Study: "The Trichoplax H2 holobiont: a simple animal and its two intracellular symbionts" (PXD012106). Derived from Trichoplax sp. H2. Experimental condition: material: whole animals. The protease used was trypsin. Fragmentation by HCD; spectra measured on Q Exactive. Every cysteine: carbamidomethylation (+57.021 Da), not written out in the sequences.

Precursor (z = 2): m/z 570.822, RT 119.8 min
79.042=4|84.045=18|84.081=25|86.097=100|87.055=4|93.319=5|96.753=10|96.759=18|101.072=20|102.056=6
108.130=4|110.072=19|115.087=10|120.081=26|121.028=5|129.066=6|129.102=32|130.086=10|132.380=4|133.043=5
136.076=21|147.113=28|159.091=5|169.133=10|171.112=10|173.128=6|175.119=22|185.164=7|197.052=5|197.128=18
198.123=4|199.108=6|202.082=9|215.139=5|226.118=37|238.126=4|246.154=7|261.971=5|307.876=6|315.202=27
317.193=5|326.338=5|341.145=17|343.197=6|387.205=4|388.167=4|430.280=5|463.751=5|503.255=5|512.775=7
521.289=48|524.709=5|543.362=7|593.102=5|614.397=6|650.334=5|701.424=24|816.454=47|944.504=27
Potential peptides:
* VPQDSAILAAR (confident, 99%)
Modified residues: none
Chemical formula: C49H85N15O16
Theoretical neutral mass: 1139.6299 Da
Share of listed intensity explained: 54%
Protein: Extracellular Endonuclease subunit A domain-containing protein (TRIADDRAFT_58865, B3S3W0)
Neutral mass: 1139.629 Da
Order taken from the database: none
Interpreted peaks: 84.045: imm. Q-NH3 | 86.097: imm. L/I | 101.072: imm. Q | 169.133: a2 | 175.119: y1 | 197.128: b2 | 198.123: int PQ-CO | 226.118: int PQ | 246.154: y2 | 317.193: y3 | 341.145: int PQD | 430.280: y4 | 463.751: y9-H2O 2+ | 512.775: y10-NH3 2+ | 521.289: y10 2+ | 543.362: y5 | 614.397: y6 | 701.424: y7 | 816.454: y8 | 944.504: y9